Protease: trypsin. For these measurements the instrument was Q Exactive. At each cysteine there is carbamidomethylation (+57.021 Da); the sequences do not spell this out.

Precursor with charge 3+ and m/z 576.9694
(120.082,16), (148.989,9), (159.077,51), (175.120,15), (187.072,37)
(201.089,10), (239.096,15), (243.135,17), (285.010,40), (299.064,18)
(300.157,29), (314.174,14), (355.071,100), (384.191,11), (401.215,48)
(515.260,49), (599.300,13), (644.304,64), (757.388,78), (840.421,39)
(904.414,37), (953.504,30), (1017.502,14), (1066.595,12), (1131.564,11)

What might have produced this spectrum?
{"DAIEAVLLM[Oxidation]IENPER": "near certain, 99%"}

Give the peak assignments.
{"159.08": "a2", "175.12": "y1", "187.07": "b2", "201.09": "EA internal", "243.14": "IE internal", "300.16": "b3", "314.17": "AIE internal", "384.19": "y3-17", "401.22": "y3", "515.26": "y4", "599.30": "b6", "644.30": "y5", "757.39": "y6", "840.42": "y7-64", "904.41": "y7", "953.50": "y8-64", "1017.50": "y8", "1066.60": "y9-64"}

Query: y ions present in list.
y1, y3, y4, y5, y6, y7 and y8.

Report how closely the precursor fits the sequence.
Referenced to the computed m/z of 576.9661, the error is +5.8 ppm.